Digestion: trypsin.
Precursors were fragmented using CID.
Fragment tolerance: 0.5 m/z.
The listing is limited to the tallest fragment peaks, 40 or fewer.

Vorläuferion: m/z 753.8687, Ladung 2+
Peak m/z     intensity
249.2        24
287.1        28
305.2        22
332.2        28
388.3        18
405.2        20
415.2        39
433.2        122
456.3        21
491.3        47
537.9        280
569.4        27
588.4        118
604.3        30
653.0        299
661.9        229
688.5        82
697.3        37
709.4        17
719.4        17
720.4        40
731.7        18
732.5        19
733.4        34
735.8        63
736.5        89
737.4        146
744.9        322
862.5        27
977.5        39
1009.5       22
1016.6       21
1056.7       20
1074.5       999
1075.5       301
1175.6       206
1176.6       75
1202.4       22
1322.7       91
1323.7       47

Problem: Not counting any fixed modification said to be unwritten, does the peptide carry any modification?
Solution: No, none.

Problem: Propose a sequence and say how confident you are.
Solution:
#1 IAFTPDEEIGEGTK, very high

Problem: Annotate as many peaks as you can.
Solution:
287.1 → y3-H2O
305.2 → y3
332.2 → b3
415.2 → b4-H2O
433.2 → b4
491.3 → y5
537.9 → y10²⁺
588.4 → y11²⁺
604.3 → y6
653.0 → y12-H2O²⁺
661.9 → y12²⁺
688.5 → y13-H2O²⁺
697.3 → y13²⁺
733.4 → y7
744.9 → precursor-H2O²⁺
862.5 → y8
977.5 → y9
1016.6 → b9
1074.5 → y10
1075.5 → y10 M+1
1175.6 → y11
1176.6 → y11 M+1
1322.7 → y12
1323.7 → y12 M+1